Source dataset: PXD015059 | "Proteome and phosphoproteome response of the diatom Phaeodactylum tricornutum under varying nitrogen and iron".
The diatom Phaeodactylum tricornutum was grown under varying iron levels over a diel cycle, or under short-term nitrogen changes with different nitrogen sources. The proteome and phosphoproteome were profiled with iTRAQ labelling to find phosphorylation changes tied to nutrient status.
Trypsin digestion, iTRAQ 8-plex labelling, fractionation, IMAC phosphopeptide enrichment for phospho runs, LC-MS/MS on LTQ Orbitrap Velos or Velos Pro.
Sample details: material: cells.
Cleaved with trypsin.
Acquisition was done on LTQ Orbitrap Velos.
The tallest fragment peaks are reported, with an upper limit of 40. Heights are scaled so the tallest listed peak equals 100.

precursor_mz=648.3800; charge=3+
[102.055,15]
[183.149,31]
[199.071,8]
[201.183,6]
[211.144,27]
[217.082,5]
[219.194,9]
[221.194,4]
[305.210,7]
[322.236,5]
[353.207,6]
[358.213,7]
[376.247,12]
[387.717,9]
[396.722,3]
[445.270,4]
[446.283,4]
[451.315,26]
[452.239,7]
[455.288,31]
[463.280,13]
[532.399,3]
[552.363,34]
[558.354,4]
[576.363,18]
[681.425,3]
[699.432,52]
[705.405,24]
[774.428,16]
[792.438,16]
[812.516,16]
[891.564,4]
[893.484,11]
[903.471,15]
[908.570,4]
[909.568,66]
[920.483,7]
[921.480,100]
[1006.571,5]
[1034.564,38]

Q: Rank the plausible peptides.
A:
1. [iTRAQ8plex]-ASIESEIPLFTK[iTRAQ8plex], probability 0.99

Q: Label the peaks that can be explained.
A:
102.055	immonium E
183.149	int. IP-CO
199.071	int. ES-H2O
211.144	int. IP
217.082	int. ES
305.210	intact tag
358.213	int. PLF
376.247	b1
445.270	b2-H2O
446.283	y5-H2O++
451.315	y1
455.288	y5++
463.280	b2
552.363	y2
558.354	b3-H2O
576.363	b3
681.425	y3-H2O
699.432	y3
705.405	b4
774.428	b5-H2O
792.438	b5
812.516	y4
891.564	y5-H2O
893.484	a6
903.471	b6-H2O
909.568	y5
921.480	b6
1006.571	a7
1034.564	b7

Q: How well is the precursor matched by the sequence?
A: Using the theoretical m/z of 648.3818, one obtains an error of -2.8 ppm.

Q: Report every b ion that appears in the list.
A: b1, b2, b3, b4, b5, b6 and b7.